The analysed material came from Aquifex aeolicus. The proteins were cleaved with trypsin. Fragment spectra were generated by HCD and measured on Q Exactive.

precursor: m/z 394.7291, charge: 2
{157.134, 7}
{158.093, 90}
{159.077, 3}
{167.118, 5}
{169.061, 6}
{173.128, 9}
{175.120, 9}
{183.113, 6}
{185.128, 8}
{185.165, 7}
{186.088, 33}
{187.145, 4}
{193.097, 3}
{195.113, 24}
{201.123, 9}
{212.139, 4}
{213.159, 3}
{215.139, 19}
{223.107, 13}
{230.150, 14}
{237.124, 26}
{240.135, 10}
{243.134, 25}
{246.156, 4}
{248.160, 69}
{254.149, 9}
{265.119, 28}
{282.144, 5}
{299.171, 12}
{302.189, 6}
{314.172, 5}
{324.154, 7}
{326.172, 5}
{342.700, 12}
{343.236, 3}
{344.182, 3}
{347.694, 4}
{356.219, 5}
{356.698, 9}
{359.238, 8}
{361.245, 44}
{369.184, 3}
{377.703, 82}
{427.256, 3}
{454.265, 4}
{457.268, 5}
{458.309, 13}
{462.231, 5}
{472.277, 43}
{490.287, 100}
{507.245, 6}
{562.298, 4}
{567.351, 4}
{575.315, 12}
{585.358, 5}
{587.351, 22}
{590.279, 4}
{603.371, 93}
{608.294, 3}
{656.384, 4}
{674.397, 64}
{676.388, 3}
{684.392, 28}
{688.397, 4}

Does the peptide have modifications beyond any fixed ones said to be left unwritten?
Negative.

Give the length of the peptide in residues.
It has 7 residues.

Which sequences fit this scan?
NALELTK (confident, 99%)

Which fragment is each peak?
157.13 internal AL-28, 158.09 a2, 169.06 b2-17, 185.13 internal AL, 186.09 b2, 187.15 internal LT-28, 215.14 internal LT, 230.15 y2-18, 243.13 internal LE, 248.16 y2, 282.14 b3-17, 299.17 b3, 302.19 y5(2+), 314.17 internal ALE, 326.17 internal ELT-18, 343.24 y3-18, 344.18 internal ELT, 356.22 internal LEL, 361.25 y3, 427.26 internal ALEL, 457.27 internal LELT, 472.28 y4-18, 490.29 y4, 585.36 y5-18, 603.37 y5

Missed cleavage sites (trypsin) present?
No, none.

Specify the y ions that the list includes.
y2, y3, y4 and y5.